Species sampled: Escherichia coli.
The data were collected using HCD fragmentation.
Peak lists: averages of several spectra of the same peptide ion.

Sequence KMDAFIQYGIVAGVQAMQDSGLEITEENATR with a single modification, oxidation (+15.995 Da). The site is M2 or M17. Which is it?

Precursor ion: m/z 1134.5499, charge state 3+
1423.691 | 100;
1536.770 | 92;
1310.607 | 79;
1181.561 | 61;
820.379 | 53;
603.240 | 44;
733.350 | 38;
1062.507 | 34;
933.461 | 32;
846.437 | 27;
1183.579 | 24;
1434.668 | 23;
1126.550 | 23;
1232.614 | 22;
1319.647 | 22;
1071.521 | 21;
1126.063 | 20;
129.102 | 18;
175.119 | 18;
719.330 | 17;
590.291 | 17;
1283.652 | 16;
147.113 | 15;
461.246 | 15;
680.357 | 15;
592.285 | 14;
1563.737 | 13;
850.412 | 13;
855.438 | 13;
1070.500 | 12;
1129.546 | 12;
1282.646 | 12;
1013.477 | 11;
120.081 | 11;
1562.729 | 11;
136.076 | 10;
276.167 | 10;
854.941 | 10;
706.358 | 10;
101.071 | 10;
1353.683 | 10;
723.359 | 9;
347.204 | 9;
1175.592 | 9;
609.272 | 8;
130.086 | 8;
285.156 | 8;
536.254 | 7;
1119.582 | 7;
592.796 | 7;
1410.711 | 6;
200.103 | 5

The modification is assigned to M2: KM[Oxidation]DAFIQYGIVAGVQAMQDSGLEITEENATR. The ions b7+ at 850.412, b9+ at 1070.500 and b10+ at 1183.579 fit M2 and not M17.

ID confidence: 0.99
Peak labels: 101.071 = Q immonium, 120.081 = F immonium, 136.076 = Y immonium, 175.119 = y1+, 200.103 = int QA, 276.167 = y2+, 285.156 = int GVQ, 347.204 = y3+, 461.246 = y4+, 590.291 = y5+, 609.272 = b5+, 719.330 = y6+, 820.379 = y7+, 850.412 = b7+, 854.941 = b16++, 855.438 = b16++ M+1, 933.461 = y8+, 1013.477 = b8+, 1062.507 = y9+, 1070.500 = b9+, 1119.582 = b10-CH4SO+, 1175.592 = y10+, 1183.579 = b10+, 1232.614 = y11+, 1282.646 = b11+, 1283.652 = b11+ M+1, 1319.647 = y12+, 1353.683 = b12+, 1410.711 = b13+, 1434.668 = y13+, 1562.729 = y14+, 1563.737 = b29++